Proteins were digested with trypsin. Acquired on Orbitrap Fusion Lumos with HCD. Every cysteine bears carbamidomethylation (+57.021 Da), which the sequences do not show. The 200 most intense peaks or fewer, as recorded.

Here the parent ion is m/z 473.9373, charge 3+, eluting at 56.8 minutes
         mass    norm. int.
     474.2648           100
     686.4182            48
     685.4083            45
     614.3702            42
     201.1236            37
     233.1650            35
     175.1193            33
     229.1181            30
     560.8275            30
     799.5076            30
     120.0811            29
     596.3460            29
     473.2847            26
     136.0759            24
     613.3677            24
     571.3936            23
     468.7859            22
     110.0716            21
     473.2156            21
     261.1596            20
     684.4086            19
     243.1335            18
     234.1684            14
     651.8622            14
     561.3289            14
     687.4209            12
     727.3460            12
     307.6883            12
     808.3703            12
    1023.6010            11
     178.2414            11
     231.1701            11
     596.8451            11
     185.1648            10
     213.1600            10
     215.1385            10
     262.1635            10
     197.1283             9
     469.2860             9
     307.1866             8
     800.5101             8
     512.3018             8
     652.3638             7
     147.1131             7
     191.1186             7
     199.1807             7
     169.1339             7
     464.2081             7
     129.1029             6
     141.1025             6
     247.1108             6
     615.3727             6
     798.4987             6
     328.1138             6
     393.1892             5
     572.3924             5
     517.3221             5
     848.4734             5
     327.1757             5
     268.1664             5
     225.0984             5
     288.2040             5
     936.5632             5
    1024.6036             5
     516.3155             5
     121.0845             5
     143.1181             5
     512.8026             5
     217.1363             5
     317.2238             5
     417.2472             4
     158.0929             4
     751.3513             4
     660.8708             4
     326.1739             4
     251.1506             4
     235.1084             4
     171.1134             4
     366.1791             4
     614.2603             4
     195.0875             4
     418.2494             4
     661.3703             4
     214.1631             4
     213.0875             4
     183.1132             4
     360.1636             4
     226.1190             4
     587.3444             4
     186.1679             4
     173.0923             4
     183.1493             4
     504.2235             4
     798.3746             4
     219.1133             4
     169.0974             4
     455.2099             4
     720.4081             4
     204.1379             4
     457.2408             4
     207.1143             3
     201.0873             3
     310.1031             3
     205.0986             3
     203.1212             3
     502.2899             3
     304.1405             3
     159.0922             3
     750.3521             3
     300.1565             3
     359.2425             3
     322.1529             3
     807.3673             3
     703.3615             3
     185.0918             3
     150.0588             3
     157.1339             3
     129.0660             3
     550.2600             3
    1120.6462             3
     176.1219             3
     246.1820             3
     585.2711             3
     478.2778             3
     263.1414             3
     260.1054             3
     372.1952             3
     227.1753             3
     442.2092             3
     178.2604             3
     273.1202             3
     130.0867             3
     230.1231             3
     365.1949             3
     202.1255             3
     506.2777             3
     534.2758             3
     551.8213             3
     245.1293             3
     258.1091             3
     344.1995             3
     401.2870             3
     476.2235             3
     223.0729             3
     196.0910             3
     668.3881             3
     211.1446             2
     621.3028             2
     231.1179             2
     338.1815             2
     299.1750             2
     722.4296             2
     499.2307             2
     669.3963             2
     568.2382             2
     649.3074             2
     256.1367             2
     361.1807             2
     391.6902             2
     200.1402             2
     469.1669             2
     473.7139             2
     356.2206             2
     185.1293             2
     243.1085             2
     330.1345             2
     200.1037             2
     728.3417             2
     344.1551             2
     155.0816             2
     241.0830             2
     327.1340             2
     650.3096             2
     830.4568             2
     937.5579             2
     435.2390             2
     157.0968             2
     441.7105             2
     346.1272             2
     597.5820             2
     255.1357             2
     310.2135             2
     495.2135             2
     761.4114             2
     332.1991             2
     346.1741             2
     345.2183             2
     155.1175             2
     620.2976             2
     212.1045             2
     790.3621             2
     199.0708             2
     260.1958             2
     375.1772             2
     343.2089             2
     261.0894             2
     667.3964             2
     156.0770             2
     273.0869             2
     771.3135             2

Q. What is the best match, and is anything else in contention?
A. VEAPSHLDGILLR
Confidence: 99%

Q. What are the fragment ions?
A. 175.1193 [y1], 288.2040 [y2], 401.2870 [y3], 571.3936 [y5], 686.4182 [y6], 799.5076 [y7], 936.5632 [y8], 468.7859 [y8(2+)], 1023.6010 [y9], 512.3018 [y9(2+)], 1120.6462 [y10], 560.8275 [y10(2+)], 596.3460 [y11(2+)], 660.8708 [y12(2+)], 229.1181 [b2], 300.1565 [b3], 621.3028 [b6], 158.0929 [y1-17], 551.8213 [y10-18(2+)], 587.3444 [y11-18(2+)], 651.8622 [y12-18(2+)], 201.1236 [a2], 304.1405 [int(PSH-18)], 322.1529 [int(PSH)], 338.1815 [int(SHL)], 366.1791 [int(HLD)], 393.1892 [int(APSH)], 435.2390 [int(PSHL)], 550.2600 [int(PSHLD)], 110.0716 [immonium H], 176.1219 [y1+i], 202.1255 [a2+i], 230.1231 [b2+i], 469.2860 [y8(2+)+i], 512.8026 [y9(2+)+i], 561.3289 [y10(2+)+i], 572.3924 [y5+i], 596.8451 [y11(2+)+i], 652.3638 [y12-18(2+)+i], 661.3703 [y12(2+)+i], 687.4209 [y6+i], 800.5101 [y7+i], 1024.6036 [y9+i]